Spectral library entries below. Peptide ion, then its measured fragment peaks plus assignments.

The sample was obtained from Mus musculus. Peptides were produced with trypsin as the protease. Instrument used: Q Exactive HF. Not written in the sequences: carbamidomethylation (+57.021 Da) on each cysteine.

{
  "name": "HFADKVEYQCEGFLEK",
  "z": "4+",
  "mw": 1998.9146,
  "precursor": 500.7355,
  "peaks": [[101.071, 20.1, "immonium Q"], [102.055, 58.5, "immonium E"], [110.071, 45.4, "immonium H"], [110.075, 4.6], [116.016, 26.3], [120.081, 69.0, "immonium F"], [129.066, 7.6], [129.102, 45.2, "y1-H2O"], [130.050, 16.2], [130.086, 23.1, "y1-NH3"], [133.043, 47.4, "immonium C(cam)"], [133.061, 5.0], [134.993, 22.4], [136.076, 100.0, "immonium Y"], [136.989, 4.4], [147.113, 45.5, "y1"], [155.081, 5.9], [173.128, 4.5], [175.108, 4.4], [175.119, 21.5], [177.102, 7.6], [199.072, 5.1], [199.180, 4.6], [200.103, 6.1], [201.123, 21.5], [205.097, 7.3], [210.025, 18.0], [212.021, 6.8], [215.139, 8.4], [217.081, 4.6], [217.136, 22.0], [229.118, 4.9], [233.164, 6.6], [240.133, 6.5], [243.134, 7.9], [245.131, 6.5], [247.107, 5.4], [249.159, 32.2], [257.139, 20.8, "a2"], [258.145, 37.6, "y2-H2O"], [261.160, 4.6], [272.171, 29.0], [276.154, 27.6, "y2"], [285.134, 23.2, "b2"], [290.171, 8.5], [292.128, 7.0], [298.102, 4.4], [312.177, 6.3], [318.181, 8.4, "int GFL"], [334.140, 5.2, "int FAD"], [347.159, 5.3], [356.169, 6.4, "b3"], [383.191, 5.1], [389.238, 42.3, "y3"], [391.201, 5.9], [396.855, 4.4], [398.209, 24.8], [400.210, 4.6], [403.160, 5.3], [407.176, 7.8], [409.230, 6.3], [410.203, 6.7], [411.185, 4.5], [414.205, 8.2, "b7++"], [420.183, 4.5], [436.686, 13.9], [454.752, 13.3], [455.702, 7.3], [471.197, 15.8, "b4"], [481.739, 18.5], [488.224, 12.8], [491.696, 31.1], [491.729, 12.2], [494.255, 8.6], [495.737, 17.3, "b8++"], [504.249, 36.7], [536.305, 17.0, "y4"], [536.780, 4.5], [537.253, 5.1], [545.269, 5.7], [550.761, 5.4, "b9-H2O++"], [551.250, 6.3, "b9-NH3++"], [559.765, 20.2, "b9++"], [568.278, 20.3], [573.264, 23.3], [579.333, 30.0], [585.765, 5.3], [587.349, 8.4], [593.328, 87.2, "y5"], [599.288, 4.9, "b5"], [640.280, 5.0], [704.360, 5.2, "y6-H2O"], [708.378, 6.6], [710.321, 6.9], [714.386, 5.4], [722.370, 13.3, "y6"], [795.409, 65.3], [809.390, 5.1, "b7-H2O"], [908.490, 5.7], [938.426, 5.1]]
}
How sure: 99%

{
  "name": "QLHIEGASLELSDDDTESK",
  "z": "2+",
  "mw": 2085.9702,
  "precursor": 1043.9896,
  "peaks": [[110.071, 31.4, "immonium H"], [129.102, 10.8, "y1-H2O"], [147.113, 4.0, "y1"], [196.144, 3.3], [197.128, 4.3], [214.154, 5.3, "a2"], [223.155, 15.7, "int LH-CO"], [224.139, 5.8, "b2-H2O"], [234.144, 39.8, "y2"], [251.149, 21.1, "int LH"], [334.186, 3.8], [361.198, 19.9, "b3-H2O"], [362.181, 47.7, "b3-NH3"], [379.208, 79.5, "b3"], [380.189, 3.6, "int HIE"], [392.228, 5.5], [447.270, 11.2], [464.234, 26.7, "y4"], [474.281, 4.5, "b4-H2O"], [475.266, 15.7], [492.290, 15.2, "b4"], [579.260, 16.7, "y5"], [603.323, 6.2, "b5-H2O"], [604.308, 11.7, "b5-NH3"], [621.332, 15.6, "b5"], [661.330, 4.2, "b6-NH3"], [662.330, 4.3], [678.355, 3.7, "b6"], [694.287, 20.9, "y6"], [732.368, 5.3, "b7-NH3"], [749.393, 10.2, "b7"], [801.388, 3.8], [809.311, 5.0, "y7"], [819.404, 3.9, "b8-NH3"], [837.407, 3.5], [896.343, 27.8, "y8"], [914.407, 5.8, "y17-H2O++"], [923.420, 50.2, "y17++"], [931.497, 6.3, "b9-H2O"], [1009.435, 24.0, "y9"], [1025.977, 11.3], [1034.986, 56.6, "parent-H2O++"], [1035.482, 100.0, "parent-NH3++"], [1037.010, 5.8], [1058.481, 3.7], [1060.523, 3.8], [1061.534, 5.5, "b10-NH3"], [1078.550, 6.0, "b10"], [1093.859, 3.5], [1138.466, 20.3, "y10"], [1191.633, 4.8, "b11"], [1251.555, 11.1, "y11"], [1338.582, 23.3, "y12"], [1409.613, 11.9, "y13"], [1410.634, 5.1], [1466.648, 40.3, "y14"], [1577.672, 12.1, "y15-H2O"], [1595.684, 44.7, "y15"], [1606.713, 4.6, "b15-NH3"], [1612.690, 4.3], [1708.770, 22.9, "y16"]]
}
How sure: 99%

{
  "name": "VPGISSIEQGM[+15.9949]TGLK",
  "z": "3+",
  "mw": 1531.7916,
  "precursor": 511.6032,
  "peaks": [[101.071, 41.1, "immonium Q"], [102.055, 86.3, "immonium E"], [110.071, 23.5], [115.087, 68.7], [120.081, 47.0], [129.066, 25.4], [129.102, 33.0, "y1-H2O"], [130.050, 8.5], [130.086, 20.7, "y1-NH3"], [136.075, 42.7], [143.081, 83.0], [143.118, 28.1], [147.112, 49.0, "y1"], [155.081, 14.2], [159.091, 22.8], [169.133, 20.0, "a2"], [171.112, 6.4], [172.107, 5.4], [173.055, 5.0], [173.127, 5.2], [175.118, 22.1], [186.123, 4.9], [187.144, 46.0], [197.128, 42.1, "b2"], [199.180, 15.6], [201.123, 36.3, "y4-NH3++"], [204.134, 43.0], [212.103, 5.5], [214.151, 27.1], [215.139, 15.9], [227.174, 5.7], [229.117, 37.6], [240.097, 24.5], [240.170, 15.5], [242.149, 32.6], [243.133, 5.0], [254.149, 15.7, "b3"], [260.196, 6.1, "y2"], [261.654, 6.8], [268.165, 30.3, "int PGI"], [288.202, 18.7], [316.127, 6.6], [317.217, 22.4, "y3"], [319.160, 34.3], [337.187, 25.6], [339.238, 16.8, "a4"], [340.138, 5.1], [355.196, 19.1, "int PGIS"], [366.688, 23.4, "y7-H2O++"], [367.232, 21.3, "b4"], [397.196, 7.1], [400.254, 5.0, "y4-H2O"], [418.266, 29.9, "y4"], [422.696, 14.1], [424.218, 8.3], [432.154, 5.5], [436.255, 5.5, "b5-H2O"], [442.228, 13.9, "int PGISS"], [466.229, 47.2], [495.291, 6.4], [505.274, 16.4], [513.303, 12.9, "a6"], [523.286, 54.5, "b6-H2O"], [531.286, 15.1], [537.302, 15.4], [541.296, 36.1, "b6"], [555.313, 6.2, "int PGISSI"], [558.324, 47.4, "y6-CH4SO"], [565.300, 17.5, "y5"], [608.371, 5.0], [619.824, 5.9], [622.322, 85.5, "y6"], [626.386, 24.3, "a7"], [634.296, 4.8], [636.370, 34.1, "b7-H2O"], [645.352, 12.2], [652.307, 100.0], [654.382, 34.7, "b7"], [669.357, 41.0], [686.379, 23.5, "y7-CH4SO"], [694.349, 7.2], [732.366, 7.8, "y7-H2O"], [733.354, 33.5, "y7-NH3"], [750.378, 38.9, "y7"], [763.338, 23.1], [780.383, 6.0], [781.350, 100.0], [783.421, 15.7, "b8"], [793.385, 7.2], [797.411, 16.3], [808.417, 29.5], [815.423, 7.4, "y8-CH4SO"], [841.413, 7.9], [844.383, 17.3], [861.408, 17.0, "y8-H2O"], [879.420, 24.8, "y8"], [880.417, 67.6], [939.460, 5.1], [951.455, 6.0], [1000.477, 7.8]]
}
How sure: 98%

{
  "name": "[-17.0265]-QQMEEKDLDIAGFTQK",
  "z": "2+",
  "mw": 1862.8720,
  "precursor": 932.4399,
  "peaks": [[101.071, 18.3, "immonium Q"], [120.081, 35.5, "immonium F"], [129.102, 37.1, "y1-H2O"], [147.113, 31.6, "y1"], [190.053, 65.3], [201.125, 17.8], [230.114, 17.6, "int TQ"], [240.134, 34.8], [257.161, 22.3, "y2-H2O"], [258.145, 33.6, "y2-NH3"], [261.089, 30.4, "int ME"], [275.170, 34.4, "y2"], [303.945, 44.8], [343.141, 18.8, "a3"], [371.139, 62.5, "b3"], [376.219, 81.9, "y3"], [500.178, 29.3, "b4"], [580.308, 66.0, "y5"], [651.346, 34.4, "y6"], [700.314, 32.9], [700.379, 20.8], [764.428, 66.5, "y7"], [828.383, 88.0], [866.155, 100.0], [872.340, 34.8, "b7"], [879.456, 29.7, "y8"], [916.592, 30.7], [992.537, 28.0, "y9"], [1100.455, 71.1, "b9"], [1107.562, 74.9, "y10"], [1235.667, 49.2, "y11"]]
}
How sure: 99%